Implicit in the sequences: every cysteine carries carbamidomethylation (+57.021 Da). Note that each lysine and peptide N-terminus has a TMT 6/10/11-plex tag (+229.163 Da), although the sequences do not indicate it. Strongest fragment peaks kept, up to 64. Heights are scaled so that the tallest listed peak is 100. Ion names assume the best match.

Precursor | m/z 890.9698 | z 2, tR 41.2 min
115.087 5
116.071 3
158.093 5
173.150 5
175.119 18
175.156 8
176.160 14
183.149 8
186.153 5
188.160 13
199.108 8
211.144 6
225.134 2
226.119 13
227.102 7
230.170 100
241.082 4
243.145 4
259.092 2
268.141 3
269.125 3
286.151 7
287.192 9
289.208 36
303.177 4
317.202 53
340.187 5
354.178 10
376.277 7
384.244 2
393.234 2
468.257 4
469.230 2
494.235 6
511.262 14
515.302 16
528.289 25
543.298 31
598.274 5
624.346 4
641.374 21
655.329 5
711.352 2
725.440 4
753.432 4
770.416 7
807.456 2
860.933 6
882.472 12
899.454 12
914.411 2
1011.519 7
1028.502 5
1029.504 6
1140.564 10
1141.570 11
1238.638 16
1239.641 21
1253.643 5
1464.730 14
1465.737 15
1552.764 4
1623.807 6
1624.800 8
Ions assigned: 175.119 is y1, 303.177 is y2, 528.289 is y4, 641.374 is y5, 770.416 is y6, 899.454 is y7, 1028.502 is y8, 1238.638 is y10, 1464.730 is y12, 317.202 is b1, 543.298 is b3, 753.432 is b5, 882.472 is b6, 1011.519 is b7, 1140.564 is b8, 1253.643 is b9, 158.093 is y1-NH3, 286.151 is y2-NH3, 511.262 is y4-NH3, 624.346 is y5-NH3, 289.208 is a1, 515.302 is a3, 725.440 is a5, 183.149 is int PL-CO, 199.108 is int PE-CO, 211.144 is int PL, 226.119 is int PQ, 227.102 is int PE, 241.082 is int EE-H2O, 259.092 is int EE, 340.187 is int EPL, 354.178 is int PQQ, 469.230 is int EPLE, 598.274 is int PLEEE, 711.352 is int PLEEEL, 230.170 is intact tag, 1029.504 is y8 13C, 1141.570 is b8 13C, 1239.641 is y10 13C, 1465.737 is y12 13C
Proposed peptide: SPEPLEEELPQQR
Assignment confidence: 0.99
Monoisotopic mass: 1779.9206 Da
Backbone bonds with an ion: 9 of 12
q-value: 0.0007
Protein match: Large ribosomal subunit protein uL23m (Mrpl23, O35972)
Position in protein: 118-130
Species: Mus musculus
Neutral mass: 1779.925 Da
Order not shown by the fragments: P2-E3, P4-L5, P10-Q11

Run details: Sample from Mus musculus. The digest was prepared with trypsin. Peptides were fragmented with HCD and the spectra were recorded on Q Exactive.